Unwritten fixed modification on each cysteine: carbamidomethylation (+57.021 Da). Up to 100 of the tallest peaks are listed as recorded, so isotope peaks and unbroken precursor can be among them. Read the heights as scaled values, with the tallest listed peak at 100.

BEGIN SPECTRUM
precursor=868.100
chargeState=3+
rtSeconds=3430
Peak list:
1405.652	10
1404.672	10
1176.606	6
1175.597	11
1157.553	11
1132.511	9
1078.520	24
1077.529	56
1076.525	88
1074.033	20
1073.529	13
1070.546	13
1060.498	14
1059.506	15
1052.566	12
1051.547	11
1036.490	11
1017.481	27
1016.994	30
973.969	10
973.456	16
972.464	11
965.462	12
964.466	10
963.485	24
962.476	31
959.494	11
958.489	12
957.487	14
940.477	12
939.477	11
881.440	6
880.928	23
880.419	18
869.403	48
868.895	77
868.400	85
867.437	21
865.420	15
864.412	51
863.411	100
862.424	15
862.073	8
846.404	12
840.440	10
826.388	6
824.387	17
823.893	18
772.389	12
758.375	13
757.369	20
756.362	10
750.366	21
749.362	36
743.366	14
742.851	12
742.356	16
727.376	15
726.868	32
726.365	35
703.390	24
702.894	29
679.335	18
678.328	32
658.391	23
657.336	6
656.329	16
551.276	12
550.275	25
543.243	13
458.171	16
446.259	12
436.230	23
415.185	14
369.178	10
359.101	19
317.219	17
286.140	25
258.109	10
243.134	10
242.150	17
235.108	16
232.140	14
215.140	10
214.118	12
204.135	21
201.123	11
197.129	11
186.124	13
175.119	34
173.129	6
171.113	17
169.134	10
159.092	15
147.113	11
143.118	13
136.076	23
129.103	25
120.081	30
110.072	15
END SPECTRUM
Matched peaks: {"120.081": "F immonium", "173.129": "internal SL-CO", "175.119": "y1", "186.124": "internal NV-CO", "197.129": "internal LT-H2O", "201.123": "internal SL", "214.118": "internal NV", "215.140": "internal LT", "232.140": "y2", "242.150": "internal QL", "243.134": "internal LE", "258.109": "internal EQ", "286.140": "b3", "415.185": "b4", "436.230": "y4", "543.243": "b5", "550.275": "y5", "551.276": "y5 M+1", "656.329": "b6", "657.336": "b6 M+1", "678.328": "y6", "679.335": "y6 M+1", "749.362": "y7", "750.366": "y7 M+1", "757.369": "b7", "758.375": "b7 M+1", "826.388": "b8-H2O", "862.424": "precursor-NH3³⁺", "863.411": "y8", "864.412": "y8 M+1", "865.420": "y8 M+2", "939.477": "b9-H2O", "940.477": "b9-NH3", "957.487": "b9", "958.489": "b9 M+1", "959.494": "b9 M+2", "962.476": "y9", "963.485": "y9 M+1", "965.462": "y18-NH3²⁺", "1052.566": "b10-H2O", "1059.506": "y10-NH3", "1076.525": "y10", "1077.529": "y10 M+1", "1175.597": "y11", "1176.606": "y11 M+1", "1404.672": "y13"}
Top hit: GDLEQLTSLLQN(+0.98)NVNVNAQNGFGR
Reliability: uncertain
Alternatives: GDLEQLTSLLQNN(+0.98)VNVNAQNGFGR (outside chance); GDLEQLTSLLQ(+0.98)NNVNVNAQNGFGR (outside chance)
Source protein: Cyclin-dependent kinase 4 inhibitor C (CDKN2C, P42773); Position in protein: 16-39

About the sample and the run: The biological material was derived from Homo sapiens. The peptides come from proteins digested with trypsin. Fragmentation by HCD.